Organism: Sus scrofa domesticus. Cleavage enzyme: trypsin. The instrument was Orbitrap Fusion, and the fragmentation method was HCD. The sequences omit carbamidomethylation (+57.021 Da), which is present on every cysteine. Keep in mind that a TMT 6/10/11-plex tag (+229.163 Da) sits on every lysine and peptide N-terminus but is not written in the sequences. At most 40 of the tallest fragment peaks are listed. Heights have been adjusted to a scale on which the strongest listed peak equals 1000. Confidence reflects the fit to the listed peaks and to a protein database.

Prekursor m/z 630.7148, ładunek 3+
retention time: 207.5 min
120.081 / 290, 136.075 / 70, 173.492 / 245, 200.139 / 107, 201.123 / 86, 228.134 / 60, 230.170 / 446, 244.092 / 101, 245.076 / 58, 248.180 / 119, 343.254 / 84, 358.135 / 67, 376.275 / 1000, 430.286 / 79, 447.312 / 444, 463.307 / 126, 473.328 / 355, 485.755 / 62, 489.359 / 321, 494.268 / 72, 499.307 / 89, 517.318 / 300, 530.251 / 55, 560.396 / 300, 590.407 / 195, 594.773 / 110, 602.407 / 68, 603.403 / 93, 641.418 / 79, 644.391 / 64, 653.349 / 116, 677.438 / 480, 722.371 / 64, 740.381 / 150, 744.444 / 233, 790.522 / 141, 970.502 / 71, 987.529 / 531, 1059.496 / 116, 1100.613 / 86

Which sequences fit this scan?
LSSLNQDLLSTLK
Chance of being right: 0.99

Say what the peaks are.
y1 (376.275), b7 (987.529), y4 (677.438), tag ion (230.170), y2 (489.359), b3 (517.318), b5 (744.444), y3 (590.407), y5 (790.522), int. LN-CO (200.139), int. QD (244.092), b3-H2O (499.307), int. SL (201.123), b8 (1100.613), b1 (343.254), b2 (430.286), b7-NH3 (970.502), int. NQD (358.135), int. LN (228.134)

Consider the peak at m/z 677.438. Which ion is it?
m/z 677.438 = y4; the last 4 residues (STLK), charge 1+.

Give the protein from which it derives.
Dystrophin (DMD, Q5GN48), residues 616 to 628 (not unique: other genes encoding it, 13).

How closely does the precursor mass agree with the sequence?
The error is -0.7 ppm, given a calculated m/z of 630.7153.

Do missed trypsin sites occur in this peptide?
Missed cleavages: none.